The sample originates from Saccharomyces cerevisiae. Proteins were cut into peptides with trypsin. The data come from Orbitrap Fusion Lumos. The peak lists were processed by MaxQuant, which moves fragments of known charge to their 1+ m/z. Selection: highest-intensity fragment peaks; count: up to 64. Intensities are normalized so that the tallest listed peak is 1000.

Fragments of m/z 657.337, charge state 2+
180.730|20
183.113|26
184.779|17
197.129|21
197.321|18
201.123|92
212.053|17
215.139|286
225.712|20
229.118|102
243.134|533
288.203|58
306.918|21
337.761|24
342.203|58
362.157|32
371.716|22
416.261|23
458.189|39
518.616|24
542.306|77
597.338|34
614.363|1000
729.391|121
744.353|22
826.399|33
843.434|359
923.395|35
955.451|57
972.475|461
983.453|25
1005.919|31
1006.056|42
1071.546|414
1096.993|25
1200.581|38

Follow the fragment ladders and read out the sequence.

Taking the precursor at m/z 657.337 with its charge of 2+, we get a neutral mass of 1312.659 Da.

y-ion ladder, read starting at the C-terminus, from H2O plus a proton (19.018):
y2 288.203: +269.185 = a mass that would fit L/I + R
y3 416.261: +128.058 = Q
y5 614.363: +198.102 = a mass that would fit P + T
y6 729.391: +115.028 = D
y7 843.434: +114.043 = N
y8 972.475: +129.041 = E
y9 1071.546: +99.071 = V
y10 1200.581: +129.035 = E
End of the y ladder to MH+: 113.09 = L/I

b fragments, read from the N-terminus, starting with one proton (1.007):
b2 243.134: +242.127 = a mass that would fit E + L/I, or K + N
b3 342.203: +99.069 = V

So far the sequence reads LEVEND<198.102>Q<269.185>, with masses in place of the unread parts. Each L may be isoleucine.

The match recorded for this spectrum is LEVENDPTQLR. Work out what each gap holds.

PT accounts for the 198.102 gap (calc. 198.100).
LR accounts for the 269.185 gap (calc. 269.185).
Peptide mass: 1312.662 Da (calculated).

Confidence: secure
Assignments: 288.203 is y2 +LR; 416.261 is y3 +Q; 614.363 is y5 +PT; 729.391 is y6 +D; 843.434 is y7 +N; 972.475 is y8 +E; 1071.546 is y9 +V; 1200.581 is y10 +E; 243.134 is b2 +LE; 342.203 is b3 +V; 597.338 is y5-NH3; 826.399 is y7-NH3; 955.451 is y8-NH3; 215.139 is a2; 201.123 is EV-CO internal; 229.118 is EV internal; 458.189 is VEND internal